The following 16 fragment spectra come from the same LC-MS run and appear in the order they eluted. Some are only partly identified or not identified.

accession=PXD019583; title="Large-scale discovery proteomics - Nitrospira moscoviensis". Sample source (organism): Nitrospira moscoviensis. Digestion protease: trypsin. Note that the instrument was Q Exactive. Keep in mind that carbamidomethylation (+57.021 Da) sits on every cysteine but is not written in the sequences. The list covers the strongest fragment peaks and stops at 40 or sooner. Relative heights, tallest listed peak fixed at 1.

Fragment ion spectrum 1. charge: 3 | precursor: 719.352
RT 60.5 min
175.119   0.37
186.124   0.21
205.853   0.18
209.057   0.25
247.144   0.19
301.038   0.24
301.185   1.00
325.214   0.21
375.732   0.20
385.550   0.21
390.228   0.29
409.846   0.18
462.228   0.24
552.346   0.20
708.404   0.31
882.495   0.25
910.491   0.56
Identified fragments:
ion	m/z
y1 +R	175.119
b7	708.404
b8++ +A	390.228
b9 +M	910.491
a9	882.495
Peptide: RIPGVGQAMVFGQQNYSM[+15.9949]R at M+1 - 45%; or RIPGVGQAMVFGQQN[+0.9840]YSM[+15.9949]R - 5%

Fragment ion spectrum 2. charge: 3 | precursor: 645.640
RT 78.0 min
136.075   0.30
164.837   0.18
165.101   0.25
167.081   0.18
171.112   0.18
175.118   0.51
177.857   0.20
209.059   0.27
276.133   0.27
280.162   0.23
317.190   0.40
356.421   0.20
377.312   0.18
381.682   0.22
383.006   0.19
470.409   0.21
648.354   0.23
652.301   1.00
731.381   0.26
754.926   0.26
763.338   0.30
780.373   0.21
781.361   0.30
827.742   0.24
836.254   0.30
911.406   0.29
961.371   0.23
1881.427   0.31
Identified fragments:
ion	m/z
y1 +R	175.118
y3 +AA	317.190
y6 +GYD	652.301
y8 +MQ	911.406
b2 +FQ	276.133
y7-NH3	763.338
y7-H2O++	381.682
imm. Y	136.075
Peptide: FQTTPSLFTMQGYDAAR at M+1 - 90%
Modifications: none
Chemical formula: C86H128N22O27S
Intensity explained: 42%
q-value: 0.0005
Organism: Nitrospira moscoviensis

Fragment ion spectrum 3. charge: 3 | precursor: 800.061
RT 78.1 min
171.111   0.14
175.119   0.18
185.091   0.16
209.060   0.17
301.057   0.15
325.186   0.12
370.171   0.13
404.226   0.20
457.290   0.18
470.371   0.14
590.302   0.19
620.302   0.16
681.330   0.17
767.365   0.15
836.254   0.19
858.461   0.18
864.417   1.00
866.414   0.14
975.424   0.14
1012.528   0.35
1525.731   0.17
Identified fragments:
ion	m/z
y1 +R	175.119
y3 +QT	404.226
y5 +TD	620.302
y6 +F	767.365
y7 +P	864.417
y12++	681.330
b2 +VA	171.111
internal PS	185.091
internal PSGQ	370.171
Peptide: VAM[+15.9949]GYLLPSSPSGQQPFTDQTR at M+2 - 90%
Modifications: oxidation on M3
Chemical formula: C104H162N28O35S
Intensity explained: 52%
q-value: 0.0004
Organism: Nitrospira moscoviensis

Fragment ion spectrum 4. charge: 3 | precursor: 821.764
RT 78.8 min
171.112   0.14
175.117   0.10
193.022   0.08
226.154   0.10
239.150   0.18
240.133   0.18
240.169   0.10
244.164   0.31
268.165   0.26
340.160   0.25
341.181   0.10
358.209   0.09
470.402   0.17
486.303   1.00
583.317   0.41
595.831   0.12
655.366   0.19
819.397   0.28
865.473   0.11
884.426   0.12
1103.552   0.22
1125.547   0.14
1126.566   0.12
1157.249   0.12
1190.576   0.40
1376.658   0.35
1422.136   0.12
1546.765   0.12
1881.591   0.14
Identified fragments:
ion	m/z
y2 +PK	244.164
y3 +N	358.209
y6 +PGA	583.317
y11	1125.547
b2 +VA	171.112
b6	655.366
b11++	595.831
y2-H2O	226.154
y3-NH3	341.181
internal PGAN	340.160
Peptide: VAQKLDELGVHFIEGGWPGANPK at M+1 - 90%
Modifications: none
Chemical formula: C113H172N30O32
Intensity explained: 31%
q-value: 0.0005
Organism: Nitrospira moscoviensis

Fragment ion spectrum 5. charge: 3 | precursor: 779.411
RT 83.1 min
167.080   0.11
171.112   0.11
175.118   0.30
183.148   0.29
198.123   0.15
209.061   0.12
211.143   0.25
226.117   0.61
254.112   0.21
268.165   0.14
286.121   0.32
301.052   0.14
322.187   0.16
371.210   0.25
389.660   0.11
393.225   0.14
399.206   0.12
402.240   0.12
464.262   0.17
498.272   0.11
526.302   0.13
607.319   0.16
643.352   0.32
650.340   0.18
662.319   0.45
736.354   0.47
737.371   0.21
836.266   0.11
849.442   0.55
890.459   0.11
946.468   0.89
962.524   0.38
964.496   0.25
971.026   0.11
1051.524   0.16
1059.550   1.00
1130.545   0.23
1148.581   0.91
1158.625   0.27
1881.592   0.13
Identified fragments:
ion	m/z
y1 +R	175.118
y3 +FA	393.225
y4 +A	464.262
y5 +W	650.340
y8 +SVQ	964.496
y9 +S	1051.524
y10 +P	1148.581
b2 +LG	171.112
b6	607.319
b7 +E	736.354
b8 +I	849.442
b9 +L	962.524
Peptide: LGAEHVEILPQPSSVQWAFAR at M+1 - 99%
Modifications: none
Chemical formula: C107H163N29O30
Intensity explained: 34%
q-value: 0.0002
Organism: Nitrospira moscoviensis

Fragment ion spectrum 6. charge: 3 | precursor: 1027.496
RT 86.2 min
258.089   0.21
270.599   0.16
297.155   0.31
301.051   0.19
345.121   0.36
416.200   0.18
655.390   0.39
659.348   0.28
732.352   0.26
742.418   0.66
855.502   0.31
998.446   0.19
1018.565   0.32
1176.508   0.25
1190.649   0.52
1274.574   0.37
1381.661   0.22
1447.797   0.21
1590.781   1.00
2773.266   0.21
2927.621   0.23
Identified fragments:
ion	m/z
y7	655.390
y8 +S	742.418
y9 +L	855.502
y10 +Y	1018.565
y12 +TA	1190.649
y15 +GTV	1447.797
b11	1274.574
internal PC	258.089
internal PKNNFM	732.352
Peptide: INAEDPKNNFMPCTGTVTAYLSPGGIGVR at M+1 - 75%; or IN[+0.9840]AEDPKNNFMPCTGTVTAYLSPGGIGVR - 5%

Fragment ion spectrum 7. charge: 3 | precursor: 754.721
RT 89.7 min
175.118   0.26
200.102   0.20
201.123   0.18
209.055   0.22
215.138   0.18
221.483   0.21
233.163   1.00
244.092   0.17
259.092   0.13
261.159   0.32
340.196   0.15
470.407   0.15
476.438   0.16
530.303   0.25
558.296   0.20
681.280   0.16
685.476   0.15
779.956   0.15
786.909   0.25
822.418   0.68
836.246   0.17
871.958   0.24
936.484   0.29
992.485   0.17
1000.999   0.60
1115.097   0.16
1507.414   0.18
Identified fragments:
ion	m/z
y1 +R	175.118
y5	530.303
y10++	558.296
y14++	786.909
y15++ +A	822.418
y16++ +V	871.958
y17++ +E	936.484
y18++ +E	1000.999
b2 +FL	261.159
y18-NH3++	992.485
a2	233.163
internal AQ	200.102
internal TV	201.123
internal EE	259.092
Peptide: FLEEVAQTVESLNRDNGALR at M+1 - 90%
Modifications: none
Chemical formula: C96H157N29O34
Intensity explained: 68%
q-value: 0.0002
Organism: Nitrospira moscoviensis

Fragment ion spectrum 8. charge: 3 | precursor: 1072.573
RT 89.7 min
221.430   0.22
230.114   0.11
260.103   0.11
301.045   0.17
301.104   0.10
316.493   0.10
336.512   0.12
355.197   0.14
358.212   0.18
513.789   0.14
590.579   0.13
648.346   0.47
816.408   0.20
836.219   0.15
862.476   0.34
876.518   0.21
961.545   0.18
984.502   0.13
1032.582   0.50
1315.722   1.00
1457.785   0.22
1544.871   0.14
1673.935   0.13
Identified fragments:
ion	m/z
y6	648.346
y8 +TL	862.476
y9 +V	961.545
y10 +A	1032.582
b8	816.408
b10 +PA	984.502
internal TQ	230.114
internal GTVP	355.197
internal PFI	358.212
Peptide: VKSEDGTVPAPFIVTQSAAPSVAVTLPATGFR at M+2 - 90%
Modifications: none
Chemical formula: C145H233N37O45
Intensity explained: 43%
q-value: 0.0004
Organism: Nitrospira moscoviensis

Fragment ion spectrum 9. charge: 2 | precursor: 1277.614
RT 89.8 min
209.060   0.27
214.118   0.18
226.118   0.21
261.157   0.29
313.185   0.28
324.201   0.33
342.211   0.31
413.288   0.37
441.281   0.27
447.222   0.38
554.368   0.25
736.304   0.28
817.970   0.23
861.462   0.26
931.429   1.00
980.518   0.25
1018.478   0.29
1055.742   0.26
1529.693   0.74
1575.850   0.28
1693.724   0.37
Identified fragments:
ion	m/z
y2 +NK	261.157
y4 +GE	447.222
y8	931.429
y9 +S	1018.478
y13	1529.693
b3 +KNV	342.211
b4 +V	441.281
b5 +L	554.368
b7 +CF	861.462
b2-NH3	226.118
b3-H2O	324.201
a4	413.288
internal NV	214.118
internal NVV	313.185
Peptide: KNVVLCFYPLDWSPVCQGENK at M+1 - 90%
Modifications: only the fixed ones
Chemical formula: C115H173N29O33S2
Intensity explained: 73%
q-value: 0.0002
Organism: Nitrospira moscoviensis

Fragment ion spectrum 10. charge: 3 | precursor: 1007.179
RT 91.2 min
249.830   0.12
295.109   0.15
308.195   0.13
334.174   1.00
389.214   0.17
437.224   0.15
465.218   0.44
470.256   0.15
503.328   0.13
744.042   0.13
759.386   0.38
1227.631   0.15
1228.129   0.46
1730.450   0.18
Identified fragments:
ion	m/z
y7	759.386
y25++	1227.631
b3 +AVY	334.174
b4 +M	465.218
a4	437.224
internal YM	295.109
y25++ isotope	1228.129
Peptide: AVYMVPTLSALATTAAGRPGCGIPESALDK at M+2 - 60%

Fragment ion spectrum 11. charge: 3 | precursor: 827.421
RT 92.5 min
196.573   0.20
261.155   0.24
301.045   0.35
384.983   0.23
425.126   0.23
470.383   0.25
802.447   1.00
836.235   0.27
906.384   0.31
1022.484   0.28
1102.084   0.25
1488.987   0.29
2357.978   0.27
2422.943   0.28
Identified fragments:
ion	m/z
y3 +GGK	261.155
y8	802.447
b10	1022.484
b9-NH3	906.384
Peptide: TTTTSM[+15.9949]VANVLAQGGLDPTMVIGGK at M+2 - 55%

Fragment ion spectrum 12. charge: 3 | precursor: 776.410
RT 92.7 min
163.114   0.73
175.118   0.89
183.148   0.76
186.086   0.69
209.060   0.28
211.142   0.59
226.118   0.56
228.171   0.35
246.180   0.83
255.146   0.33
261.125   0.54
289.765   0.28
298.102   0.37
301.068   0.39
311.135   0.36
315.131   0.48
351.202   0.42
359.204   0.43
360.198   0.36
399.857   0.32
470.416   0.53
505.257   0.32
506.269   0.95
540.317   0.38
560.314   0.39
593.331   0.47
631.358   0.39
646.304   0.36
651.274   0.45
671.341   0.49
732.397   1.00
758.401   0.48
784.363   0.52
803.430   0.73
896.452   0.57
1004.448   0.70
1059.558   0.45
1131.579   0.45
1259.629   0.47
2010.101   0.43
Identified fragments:
ion	m/z
y1 +R	175.118
y3 +QG	360.198
y5 +SL	560.314
y6 +A	631.358
y7 +T	732.397
y8 +A	803.430
y10 +QQ	1059.558
y12 +EA	1259.629
b2 +LM[+15.9949]	261.125
b4 +IM	505.257
b7 +VPG	758.401
b5-CH4SO	540.317
internal VPGP	351.202
internal PGPVIE	593.331
Peptide: LM[+15.9949]IMVPGPVIEAQQATASLQGR at M+1 - 95%
Modifications: oxidation on M2
Chemical formula: C100H172N28O31S2
Intensity explained: 36%
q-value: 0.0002
Organism: Nitrospira moscoviensis

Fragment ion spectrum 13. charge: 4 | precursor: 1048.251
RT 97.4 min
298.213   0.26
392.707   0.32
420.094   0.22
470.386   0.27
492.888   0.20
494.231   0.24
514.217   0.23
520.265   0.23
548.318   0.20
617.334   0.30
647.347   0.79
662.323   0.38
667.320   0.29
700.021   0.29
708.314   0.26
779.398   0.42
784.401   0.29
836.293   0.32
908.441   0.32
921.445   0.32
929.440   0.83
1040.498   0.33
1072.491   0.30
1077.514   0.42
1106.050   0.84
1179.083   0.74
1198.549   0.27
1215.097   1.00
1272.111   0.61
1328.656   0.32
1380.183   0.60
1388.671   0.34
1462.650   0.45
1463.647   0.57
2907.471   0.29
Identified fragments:
ion	m/z
y5	667.320
y7 +YV	929.440
y10 +PGD	1198.549
y16++	921.445
y21++	1179.083
y23++ +DA	1272.111
y24++ +L	1328.656
b5	494.231
b8 +SVV	779.398
b9 +E	908.441
y8-NH3++	514.217
y19-NH3++	1040.498
b7-H2O	662.323
Peptide: GADHISVVEYSGSETLDAFIPSAGGPYRLPGDYVYSNQR at M+2 - 90%
Modifications: none
Chemical formula: C186H275N49O62
Intensity explained: 38%
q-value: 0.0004
Organism: Nitrospira moscoviensis

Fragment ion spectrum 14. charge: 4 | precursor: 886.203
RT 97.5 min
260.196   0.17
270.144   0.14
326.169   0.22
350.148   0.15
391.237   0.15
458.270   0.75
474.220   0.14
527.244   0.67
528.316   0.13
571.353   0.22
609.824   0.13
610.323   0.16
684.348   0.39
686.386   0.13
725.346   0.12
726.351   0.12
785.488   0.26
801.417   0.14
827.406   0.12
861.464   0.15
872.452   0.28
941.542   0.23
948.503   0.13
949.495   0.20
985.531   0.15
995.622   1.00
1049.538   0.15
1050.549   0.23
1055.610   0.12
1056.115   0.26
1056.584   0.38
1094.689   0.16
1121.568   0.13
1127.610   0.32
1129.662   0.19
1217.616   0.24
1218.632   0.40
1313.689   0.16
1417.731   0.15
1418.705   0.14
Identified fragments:
ion	m/z
y4	458.270
y5 +I	571.353
y7 +TL	785.488
y9 +PL	995.622
y10 +V	1094.689
y19++	1055.610
b5	474.220
b7 +PL	684.348
internal DPL	326.169
y19++ isotope	1056.115
Peptide: LASSDPLPDGSCCAPVEYVVSNKVPLTLIPSVR at M+1 - 90%
Modifications: only the fixed ones
Chemical formula: C155H254N40O50S2
Intensity explained: 37%
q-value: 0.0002
Organism: Nitrospira moscoviensis

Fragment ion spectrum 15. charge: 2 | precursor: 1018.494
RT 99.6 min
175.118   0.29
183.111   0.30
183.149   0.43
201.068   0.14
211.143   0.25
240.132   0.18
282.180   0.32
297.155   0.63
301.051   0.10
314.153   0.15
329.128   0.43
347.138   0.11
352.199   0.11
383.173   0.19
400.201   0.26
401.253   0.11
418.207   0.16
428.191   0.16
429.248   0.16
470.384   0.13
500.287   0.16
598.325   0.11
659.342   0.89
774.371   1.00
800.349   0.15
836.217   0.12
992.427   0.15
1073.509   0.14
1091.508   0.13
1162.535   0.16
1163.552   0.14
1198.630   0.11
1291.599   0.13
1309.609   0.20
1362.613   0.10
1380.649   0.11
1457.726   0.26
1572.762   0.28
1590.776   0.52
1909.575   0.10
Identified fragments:
ion	m/z
y1 +R	175.118
y6	659.342
y7 +D	774.371
y8 +W[+31.9898]	992.427
y9 +V	1091.508
y10 +A	1162.535
y11 +F	1309.609
y12 +A	1380.649
y14 +PI	1590.776
b4	347.138
y9-H2O	1073.509
y11-H2O	1291.599
y12-H2O	1362.613
y14-H2O	1572.762
b4-H2O	329.128
b5-H2O	428.191
internal PI-CO	183.149
internal PI	211.143
internal PIA	282.180
internal PIAF	429.248
Peptide: AGMSVPIAFAVW[+31.9898]DGANIER - 90%
Modifications: dioxidation on W12
Chemical formula: C90H138N24O28S
Intensity explained: 62%
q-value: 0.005
Organism: Nitrospira moscoviensis

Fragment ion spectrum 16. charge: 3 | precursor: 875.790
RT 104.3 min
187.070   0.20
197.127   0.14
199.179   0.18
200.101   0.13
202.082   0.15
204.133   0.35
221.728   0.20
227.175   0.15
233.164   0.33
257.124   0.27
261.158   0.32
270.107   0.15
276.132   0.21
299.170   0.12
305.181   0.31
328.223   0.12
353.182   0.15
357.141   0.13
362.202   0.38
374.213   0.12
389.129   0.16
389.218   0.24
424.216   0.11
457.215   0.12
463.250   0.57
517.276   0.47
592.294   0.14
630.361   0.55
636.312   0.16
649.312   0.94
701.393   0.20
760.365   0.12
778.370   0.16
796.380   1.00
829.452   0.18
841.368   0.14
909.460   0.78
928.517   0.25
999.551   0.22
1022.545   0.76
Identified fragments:
ion	m/z
y2 +GK	204.133
y3 +T	305.181
y4 +G	362.202
y5 +T	463.250
y6 +E	592.294
y7 +G	649.312
y8 +F	796.380
y9 +L	909.460
y10 +L	1022.545
b2 +LF	261.158
b3 +Q	389.218
b4 +Q	517.276
b5 +I	630.361
b6 +A	701.393
b7 +Q	829.452
b8 +V	928.517
b9 +A	999.551
y8-H2O	778.370
a2	233.164
internal AD	187.070
internal IL-CO	199.179
internal AQ	200.101
internal IL	227.175
internal QQ	257.124
internal FQ	276.132
internal AQV	299.170
internal TIL	328.223
internal ADSD	389.129
Peptide: LFQQIAQVADSDATILLFGETGTGK at M+2 - 99%
Modifications: none
Chemical formula: C117H187N29O39
Intensity explained: 85%
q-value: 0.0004
Organism: Nitrospira moscoviensis